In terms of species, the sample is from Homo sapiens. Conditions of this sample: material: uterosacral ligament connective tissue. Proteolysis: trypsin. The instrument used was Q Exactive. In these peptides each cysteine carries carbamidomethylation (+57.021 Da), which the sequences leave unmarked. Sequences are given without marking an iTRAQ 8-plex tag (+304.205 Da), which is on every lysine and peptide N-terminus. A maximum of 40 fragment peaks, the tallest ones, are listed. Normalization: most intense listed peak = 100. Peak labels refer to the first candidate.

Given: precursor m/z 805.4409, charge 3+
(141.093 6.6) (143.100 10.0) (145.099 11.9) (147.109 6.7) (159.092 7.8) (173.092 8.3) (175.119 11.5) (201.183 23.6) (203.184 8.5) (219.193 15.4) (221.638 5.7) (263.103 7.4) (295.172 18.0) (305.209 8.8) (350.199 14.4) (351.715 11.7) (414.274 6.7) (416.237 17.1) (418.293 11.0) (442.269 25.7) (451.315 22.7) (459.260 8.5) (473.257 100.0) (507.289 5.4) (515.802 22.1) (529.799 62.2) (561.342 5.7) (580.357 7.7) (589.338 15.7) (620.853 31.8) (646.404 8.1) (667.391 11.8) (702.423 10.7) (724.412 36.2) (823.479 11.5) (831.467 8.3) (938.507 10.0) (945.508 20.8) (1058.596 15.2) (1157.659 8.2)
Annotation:
- y1, 451.315
- y2, 580.357
- y3, 667.391
- y4, 724.412
- y5, 823.479
- y6, 938.507
- b1, 442.269
- b1++, 221.638
- b2, 589.338
- b2++, 295.172
- b3, 702.423
- b3++, 351.715
- b4, 831.467
- b4++, 416.237
- b5, 945.508
- b5++, 473.257
- b6, 1058.596
- b6++, 529.799
- b7, 1157.659
- b8-H2O++, 620.853
- a1, 414.274
- a2, 561.342
- int(TA), 173.092
- int(FD), 263.103
- whole tag, 305.209
Ranked matches:
1. HFLENLVTAFDVGSEK | 99%
Chemical formula: C96[13C]14H172N26[15N]2O32
Intensity explained: 74%
Bonds covered: 13 of 15
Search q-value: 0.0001
Protein: Collagen alpha-1(XIV) chain (COL14A1, Q05707)
Protein positions: 179-194